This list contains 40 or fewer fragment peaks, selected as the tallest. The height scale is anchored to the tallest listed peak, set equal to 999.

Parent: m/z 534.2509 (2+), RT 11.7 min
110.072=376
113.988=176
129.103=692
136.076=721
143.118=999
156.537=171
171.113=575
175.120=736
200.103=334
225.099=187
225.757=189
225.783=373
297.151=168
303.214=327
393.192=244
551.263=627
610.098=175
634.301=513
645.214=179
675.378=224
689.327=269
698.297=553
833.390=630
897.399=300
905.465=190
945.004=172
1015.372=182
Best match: AVAQM(ox)GTMSR [firm, 99%]
Molecular formula: C41H74N14O15S2; Error: -2.5 ppm; Explained intensity: 44%; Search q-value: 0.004; Neutral mass: 1066.487 Da; Stretches of unproven order: A1-V2, A3-Q4, G6-T7, M8-S9
Fragment matches: 143.118 -> a2 | 175.120 -> y1 | 551.263 -> y5 | 171.113 -> b2 | 698.297 -> y6 | 634.301 -> y6-CH4SO | 897.399 -> y8 | 393.192 -> y3

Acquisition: Protein digestion was performed with trypsin. The spectra were recorded with HCD fragmentation.